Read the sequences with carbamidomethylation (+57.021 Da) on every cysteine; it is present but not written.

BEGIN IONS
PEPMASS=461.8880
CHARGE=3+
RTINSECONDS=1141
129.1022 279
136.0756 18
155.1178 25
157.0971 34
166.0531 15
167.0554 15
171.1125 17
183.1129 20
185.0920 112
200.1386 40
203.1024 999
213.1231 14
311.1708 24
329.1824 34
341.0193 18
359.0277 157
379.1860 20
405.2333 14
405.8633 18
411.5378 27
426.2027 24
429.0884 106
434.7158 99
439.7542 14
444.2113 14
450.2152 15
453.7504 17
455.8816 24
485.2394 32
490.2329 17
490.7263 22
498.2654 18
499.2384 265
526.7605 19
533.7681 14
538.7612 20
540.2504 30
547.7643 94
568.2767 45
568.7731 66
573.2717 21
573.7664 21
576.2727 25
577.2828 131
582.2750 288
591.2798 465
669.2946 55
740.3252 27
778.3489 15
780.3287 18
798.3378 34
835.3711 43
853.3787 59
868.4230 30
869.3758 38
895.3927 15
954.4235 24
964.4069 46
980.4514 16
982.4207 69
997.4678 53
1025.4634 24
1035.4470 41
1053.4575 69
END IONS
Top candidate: KAEGPGRGDEPSPS
Confidence: strong, 90%
Competing matches: none
Chemical formula: C56H90N18O23; Calculated mass: 1382.6426 Da; Precursor mass error: -0.3 ppm; Intensity explained: 59%; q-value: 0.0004; Organism: Homo sapiens; Stretches of unproven order: K1-A2, G4-D9, P13-S14
Peak labels: 203.1024: y2, 200.1386: b2, 329.1824: b3, 868.4230: b9, 434.7158: b9 2+, 997.4678: b10, 499.2384: b10 2+, 547.7643: b11 2+, 591.2798: b12 2+, 185.0920: y2-H2O, 183.1129: b2-NH3, 311.1708: b3-H2O, 426.2027: b9-NH3 2+, 980.4514: b10-NH3, 490.2329: b10-H2O 2+, 490.7263: b10-NH3 2+, 538.7612: b11-H2O 2+, 582.2750: b12-H2O 2+, 455.8816: p-H2O 3+

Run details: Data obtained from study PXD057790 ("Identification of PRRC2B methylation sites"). The sample derives from Homo sapiens. Sample conditions: strain: HEK 293T; extract: chymotrypsin digest. Proteolytic enzyme: chymotrypsin. The spectra come from Q Exactive, and fragmentation was by HCD.